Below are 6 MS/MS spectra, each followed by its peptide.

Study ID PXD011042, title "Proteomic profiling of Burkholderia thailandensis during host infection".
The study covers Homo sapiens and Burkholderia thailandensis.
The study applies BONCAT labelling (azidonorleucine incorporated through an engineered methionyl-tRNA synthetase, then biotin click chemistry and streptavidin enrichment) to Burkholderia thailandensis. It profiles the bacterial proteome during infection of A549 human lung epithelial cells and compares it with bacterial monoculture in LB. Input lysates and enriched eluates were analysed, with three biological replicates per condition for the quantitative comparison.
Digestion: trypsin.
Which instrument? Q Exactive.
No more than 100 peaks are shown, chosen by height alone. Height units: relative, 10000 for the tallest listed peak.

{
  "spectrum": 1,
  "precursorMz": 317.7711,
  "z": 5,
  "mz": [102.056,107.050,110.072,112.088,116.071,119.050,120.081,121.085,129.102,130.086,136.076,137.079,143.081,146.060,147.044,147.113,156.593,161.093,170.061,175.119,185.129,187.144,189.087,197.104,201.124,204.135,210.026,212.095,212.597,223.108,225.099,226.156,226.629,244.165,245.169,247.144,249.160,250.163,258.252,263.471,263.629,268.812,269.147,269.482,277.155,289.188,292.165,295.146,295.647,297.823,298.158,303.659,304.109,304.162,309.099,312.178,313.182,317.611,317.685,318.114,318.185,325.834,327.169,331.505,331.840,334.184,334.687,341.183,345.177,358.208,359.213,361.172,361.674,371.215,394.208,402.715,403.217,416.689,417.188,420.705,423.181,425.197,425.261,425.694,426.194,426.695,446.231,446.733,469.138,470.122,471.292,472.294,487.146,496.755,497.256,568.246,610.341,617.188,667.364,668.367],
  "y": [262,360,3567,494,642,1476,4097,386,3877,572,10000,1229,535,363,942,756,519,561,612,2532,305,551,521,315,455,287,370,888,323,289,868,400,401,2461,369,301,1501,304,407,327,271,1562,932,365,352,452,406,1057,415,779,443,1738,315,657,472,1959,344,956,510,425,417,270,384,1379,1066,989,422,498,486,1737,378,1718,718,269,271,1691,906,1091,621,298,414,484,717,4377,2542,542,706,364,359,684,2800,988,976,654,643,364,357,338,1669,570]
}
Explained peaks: immonium Y at 136.08, immonium H at 110.07, y1 at 175.12, y2 at 312.18, y7^2 at 402.72, y6 at 667.36, y7^3 at 268.81, y9^3 at 331.51, immonium Y M+1 at 137.08, y9^3 M+1 at 331.84, y6^2 at 334.18, y7^3 M+1 at 269.15, internal-STIT at 403.22, y8^3 at 297.82, y3 at 425.26, y8^2 at 446.23, y9^2 at 496.76, y9^2 M+1 at 497.26, y6 M+1 at 668.37, y2^2 at 156.59, immonium R-17 at 112.09, y8^3 M+1 at 298.16, y6^2 M+1 at 334.69, b2 at 292.17, y7^3 M+2 at 269.48, y8^2 M+1 at 446.73, y5 at 610.34, y2 M+1 at 313.18, b9^3 at 325.83
Assignment: YKSTITSHGGQIHR
Assignment confidence: near certain
Other contenders: none in contention
Error: +1.4 ppm

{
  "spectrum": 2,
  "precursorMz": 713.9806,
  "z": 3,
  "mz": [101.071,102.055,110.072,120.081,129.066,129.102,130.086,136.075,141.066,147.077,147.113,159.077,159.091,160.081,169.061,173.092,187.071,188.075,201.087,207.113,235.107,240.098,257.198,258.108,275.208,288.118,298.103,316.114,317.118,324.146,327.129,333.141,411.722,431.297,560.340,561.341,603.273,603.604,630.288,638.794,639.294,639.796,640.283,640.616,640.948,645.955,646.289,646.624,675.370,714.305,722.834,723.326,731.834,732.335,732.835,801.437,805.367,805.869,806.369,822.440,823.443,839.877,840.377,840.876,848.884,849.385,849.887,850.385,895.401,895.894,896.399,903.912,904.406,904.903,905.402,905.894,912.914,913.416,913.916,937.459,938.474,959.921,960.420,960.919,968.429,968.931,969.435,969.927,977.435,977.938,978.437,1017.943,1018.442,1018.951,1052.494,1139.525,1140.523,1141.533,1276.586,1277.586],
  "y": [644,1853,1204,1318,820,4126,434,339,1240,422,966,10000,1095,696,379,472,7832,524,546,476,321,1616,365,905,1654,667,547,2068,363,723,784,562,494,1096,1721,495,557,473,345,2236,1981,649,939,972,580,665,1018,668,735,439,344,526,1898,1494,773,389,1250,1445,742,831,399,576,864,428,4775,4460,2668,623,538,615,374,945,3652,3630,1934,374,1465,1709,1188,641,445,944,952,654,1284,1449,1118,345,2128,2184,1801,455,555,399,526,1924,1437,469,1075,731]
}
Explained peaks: a2 at 159.08, b2 at 187.07, y14^2 at 848.88, y14^2 M+1 at 849.39, y1-18 at 129.10, y15-17^2 at 904.41, y15-17^2 M+1 at 904.90, y14^2 M+2 at 849.89, y11^2 at 638.79, y16^2 M+1 at 977.94, y16^2 at 977.44, b3 at 316.11, y11^2 M+1 at 639.29, y15-17^2 M+2 at 905.40, y10 at 1139.53, y12^2 at 731.83, immonium E at 102.06, y16^2 M+2 at 978.44, y5 at 560.34, y15^2 M+1 at 913.42, y2 at 275.21, internal-EQ-18 at 240.10, y12^2 M+1 at 732.34, y15^2 at 912.91, y16-18^2 M+1 at 968.93, y13^2 M+1 at 805.87, y10 M+1 at 1140.52, immonium F at 120.08, y16-18^2 at 968.43, y13^2 at 805.37, immonium H at 110.07, y15^2 M+2 at 913.92, y16-18^2 M+2 at 969.44, y4 at 431.30, immonium W at 159.09, y11 at 1276.59, y1 at 147.11, y15-18^2 at 903.91, internal-EQ at 258.11, y14-17^2 at 840.38, y7 at 822.44, y12^2 M+2 at 732.84, y13^2 M+2 at 806.37, y6 at 675.37, y11 M+1 at 1277.59, internal-WH at 324.15, a2 M+1 at 160.08, a3 at 288.12, y11^2 M+2 at 639.80, immonium Q at 101.07, y8 at 937.46, y14^2 M+3 at 850.39, y14-18^2 at 839.88, b3-18 at 298.10, internal-AE at 201.09, y12-17^2 at 723.33, y9 at 1052.49, b2 M+1 at 188.08, y5 M+1 at 561.34, y7^2 at 411.72, internal-SF-28 at 207.11, internal-AE-28 at 173.09, y10 M+2 at 1141.53, y1-17 at 130.09, y14-17^2 M+1 at 840.88, y7 M+1 at 823.44, b2-18 at 169.06, y2-18 at 257.20, b3 M+1 at 317.12, y11-17^2 at 630.29, y12-18^2 at 722.83, internal-SF at 235.11
Assignment: DAEQSFWHSDDFDEGVKK
Assignment confidence: near certain
Other contenders: none in contention
Error: +0.9 ppm

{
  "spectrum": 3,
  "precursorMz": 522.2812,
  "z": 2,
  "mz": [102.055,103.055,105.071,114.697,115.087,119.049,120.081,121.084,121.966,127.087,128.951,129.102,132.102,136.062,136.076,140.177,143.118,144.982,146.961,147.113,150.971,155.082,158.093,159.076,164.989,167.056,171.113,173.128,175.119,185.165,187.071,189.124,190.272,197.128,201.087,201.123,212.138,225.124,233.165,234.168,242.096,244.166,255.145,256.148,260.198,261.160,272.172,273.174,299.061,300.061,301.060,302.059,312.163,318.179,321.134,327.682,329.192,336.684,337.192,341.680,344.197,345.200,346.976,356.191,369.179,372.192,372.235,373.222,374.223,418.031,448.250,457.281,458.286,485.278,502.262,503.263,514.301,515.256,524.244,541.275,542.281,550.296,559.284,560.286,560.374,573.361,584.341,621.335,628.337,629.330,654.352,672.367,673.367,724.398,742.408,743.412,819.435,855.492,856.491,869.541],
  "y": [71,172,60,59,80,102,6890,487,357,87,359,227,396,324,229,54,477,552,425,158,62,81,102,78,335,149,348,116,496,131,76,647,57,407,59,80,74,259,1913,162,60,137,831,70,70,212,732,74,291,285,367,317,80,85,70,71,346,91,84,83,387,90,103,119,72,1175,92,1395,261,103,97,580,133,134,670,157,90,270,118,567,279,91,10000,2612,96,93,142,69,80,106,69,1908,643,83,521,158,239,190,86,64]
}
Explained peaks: y5 at 559.28, immonium F at 120.08, y5 M+1 at 560.29, internal-LF-28 at 233.17, y6 at 672.37, y3 at 373.22, b3 at 372.19, y2-17 at 255.15, y2 at 272.17, y4 at 502.26, y6 M+1 at 673.37, a4 at 457.28, y5-18 at 541.28, y1 at 175.12, immonium F M+1 at 121.08, internal-IG-28 at 143.12, a2 at 197.13, a3 at 344.20, internal-IG at 171.11, y5-18 M+1 at 542.28, y3 M+1 at 374.22, b2 at 225.12, y7 at 819.44, internal-LF at 261.16, internal-LF-28 M+1 at 234.17, y4 M+1 at 503.26, b4 at 485.28, a4 M+1 at 458.29, y3-17 at 356.19, y1-17 at 158.09, y6^2 at 336.68, a3 M+1 at 345.20, internal-FIG at 318.18, internal-GE-28 at 159.08, internal-GE at 187.07, y2 M+1 at 273.17, immonium E at 102.06, y6-18^2 at 327.68, y2-17 M+1 at 256.15, y6-18 at 654.35
Assignment: [-17.0265]-QLFIGETPR
Assignment confidence: near certain
Other contenders: none in contention
Error: +3.0 ppm

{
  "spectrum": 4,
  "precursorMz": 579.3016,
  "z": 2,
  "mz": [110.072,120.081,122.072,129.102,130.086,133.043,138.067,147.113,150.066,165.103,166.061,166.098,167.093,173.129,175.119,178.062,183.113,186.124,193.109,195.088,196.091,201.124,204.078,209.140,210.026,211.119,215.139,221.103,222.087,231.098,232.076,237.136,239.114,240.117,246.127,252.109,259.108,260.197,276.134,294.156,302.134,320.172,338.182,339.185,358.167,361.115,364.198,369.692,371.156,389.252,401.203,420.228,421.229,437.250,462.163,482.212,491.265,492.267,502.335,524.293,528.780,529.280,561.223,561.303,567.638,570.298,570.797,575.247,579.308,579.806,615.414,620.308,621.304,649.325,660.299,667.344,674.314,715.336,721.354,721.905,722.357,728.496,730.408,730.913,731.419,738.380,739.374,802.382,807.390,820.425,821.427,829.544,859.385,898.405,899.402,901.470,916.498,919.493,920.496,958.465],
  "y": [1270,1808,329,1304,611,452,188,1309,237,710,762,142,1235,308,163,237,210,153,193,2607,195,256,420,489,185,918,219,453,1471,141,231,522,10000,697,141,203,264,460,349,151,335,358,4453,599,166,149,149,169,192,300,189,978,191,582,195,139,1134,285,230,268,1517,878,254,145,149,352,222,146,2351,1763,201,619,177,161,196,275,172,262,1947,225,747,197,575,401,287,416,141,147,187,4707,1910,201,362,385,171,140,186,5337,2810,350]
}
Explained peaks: b2 at 239.11, y8 at 919.49, y7 at 820.43, b3 at 338.18, y8 M+1 at 920.50, y6 at 721.35, y7 M+1 at 821.43, y9^2 at 528.78, y1 at 147.11, y1-18 at 129.10, immonium H at 110.07, y4 at 491.27, y3 at 420.23, a2 at 211.12, y9^2 M+1 at 529.28, y6 M+1 at 722.36, b2 M+1 at 240.12, y5 at 620.31, y1-17 at 130.09, b3 M+1 at 339.19, b4 at 437.25, internal-HV at 237.14, internal-HV-28 at 209.14, y2 at 260.20, b2-18 at 221.10, immonium C(cam) at 133.04, b7 at 738.38, b8 at 898.41, b3-18 at 320.17, p-18^2 at 570.30, internal-TEA at 302.13, internal-VT-28 at 173.13, y4 M+1 at 492.27, b6 at 667.34, internal-VT at 201.12, internal-AC[+57.0215] at 232.08, p-18^2 M+1 at 570.80, internal-VT-18 at 183.11, internal-TEAC[+57.0215] at 462.16, y3 M+1 at 421.23, internal-VTEA at 401.20, b8 M+1 at 899.40, b7^2 at 369.69, b6-18 at 649.33, internal-EAC[+57.0215] at 361.12, internal-TE at 231.10
Assignment: THVVTEAC[+57.0215]IK
Assignment confidence: near certain
Other contenders: none in contention
Error: -2.1 ppm

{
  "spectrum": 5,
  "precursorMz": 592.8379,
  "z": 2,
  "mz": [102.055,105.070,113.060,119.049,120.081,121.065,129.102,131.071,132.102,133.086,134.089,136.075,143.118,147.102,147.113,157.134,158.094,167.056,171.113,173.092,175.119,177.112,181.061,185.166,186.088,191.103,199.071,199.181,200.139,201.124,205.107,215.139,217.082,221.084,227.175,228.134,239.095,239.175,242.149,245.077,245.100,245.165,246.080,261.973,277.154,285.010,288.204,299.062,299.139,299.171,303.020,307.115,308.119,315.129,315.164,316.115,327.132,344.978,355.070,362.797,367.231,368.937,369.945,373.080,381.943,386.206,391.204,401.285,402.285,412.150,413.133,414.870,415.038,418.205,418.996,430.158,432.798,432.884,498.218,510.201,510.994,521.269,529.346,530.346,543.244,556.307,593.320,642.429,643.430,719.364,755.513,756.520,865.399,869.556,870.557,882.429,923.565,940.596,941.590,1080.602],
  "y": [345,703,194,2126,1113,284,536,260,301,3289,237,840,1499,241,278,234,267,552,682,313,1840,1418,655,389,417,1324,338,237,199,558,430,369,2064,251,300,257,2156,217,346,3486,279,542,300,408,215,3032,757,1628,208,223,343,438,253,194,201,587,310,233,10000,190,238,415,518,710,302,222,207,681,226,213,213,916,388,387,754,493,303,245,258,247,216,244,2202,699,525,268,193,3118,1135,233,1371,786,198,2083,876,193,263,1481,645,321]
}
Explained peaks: b2 at 245.08, y5 at 642.43, y4 at 529.35, y7 at 869.56, a2 at 217.08, y1 at 175.12, y8 at 940.60, y6 at 755.51, y5 M+1 at 643.43, y7 M+1 at 870.56, y6 M+1 at 756.52, y2 at 288.20, y4 M+1 at 530.35, y3 at 401.29, b3 at 316.12, b5 at 543.24, b4 at 430.16, immonium E at 102.06, b2 M+1 at 246.08, y1-17 at 158.09, y8-17 at 923.57, y3 M+1 at 402.29, internal-ANL at 299.17, b4-18 at 412.15, b4-17 at 413.13, internal-EAN at 315.13
Assignment: DEANLLQLIR
Assignment confidence: near certain
Other contenders: none in contention
Error: +4.4 ppm

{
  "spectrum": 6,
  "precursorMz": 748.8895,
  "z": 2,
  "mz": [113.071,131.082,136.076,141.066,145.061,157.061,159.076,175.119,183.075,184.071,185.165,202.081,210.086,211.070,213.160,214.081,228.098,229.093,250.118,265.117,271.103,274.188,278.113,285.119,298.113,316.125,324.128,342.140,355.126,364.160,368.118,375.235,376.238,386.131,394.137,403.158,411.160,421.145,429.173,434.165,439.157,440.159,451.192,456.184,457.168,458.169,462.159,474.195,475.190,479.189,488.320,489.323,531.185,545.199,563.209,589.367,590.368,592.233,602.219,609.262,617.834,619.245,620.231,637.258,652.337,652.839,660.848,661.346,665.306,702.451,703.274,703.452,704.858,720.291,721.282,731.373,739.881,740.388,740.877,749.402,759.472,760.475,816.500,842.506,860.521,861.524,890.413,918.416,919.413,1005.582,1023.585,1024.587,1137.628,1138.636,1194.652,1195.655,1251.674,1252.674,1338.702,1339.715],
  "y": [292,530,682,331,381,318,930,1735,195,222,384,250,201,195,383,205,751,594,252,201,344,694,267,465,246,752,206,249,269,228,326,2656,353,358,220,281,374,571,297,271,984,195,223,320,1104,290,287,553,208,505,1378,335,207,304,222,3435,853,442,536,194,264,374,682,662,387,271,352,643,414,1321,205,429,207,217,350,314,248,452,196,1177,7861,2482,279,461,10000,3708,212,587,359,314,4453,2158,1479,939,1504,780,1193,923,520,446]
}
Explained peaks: y8 at 860.52, y7 at 759.47, y9 at 1023.59, y8 M+1 at 861.52, y5 at 589.37, y3 at 375.24, y7 M+1 at 760.48, y9 M+1 at 1024.59, y1 at 175.12, y11 at 1194.65, y10 at 1137.63, y4 at 488.32, y6 at 702.45, y12 at 1251.67, b6-17 at 457.17, y10 M+1 at 1138.64, b2 at 159.08, y12 M+1 at 1252.67, y5 M+1 at 590.37, y11 M+1 at 1195.66, internal-SGGN at 316.13, b3-18 at 228.10, y2 at 274.19, b7-17 at 620.23, immonium Y at 136.08, b7 at 637.26, y13-17^2 at 661.35, internal-GGN at 229.09, b6 at 474.20, a2 at 131.08, y13 at 1338.70, b4-18 at 285.12, y8-18 at 842.51, y13 M+1 at 1339.72, y6 M+1 at 703.45, internal-SG at 145.06, b7-18 at 619.25, y3 M+1 at 376.24, y13-18^2 at 660.85, b8-17 at 721.28, y4 M+1 at 489.32, b2-18 at 141.07, b6-18 at 456.18, y9-18 at 1005.58, b6-17 M+1 at 458.17, internal-NY at 278.11, internal-NY-28 at 250.12, internal-SGG at 202.08, b5-18 at 342.14, p-18^2 at 739.88, internal-SGG-18 at 184.07, b8-18 at 720.29, y14-17^2 at 704.86, internal-YT at 265.12, a7 at 609.26
Assignment: ASSGGNYTGLTITVR
Assignment confidence: near certain
Other contenders: none in contention
Error: +0.9 ppm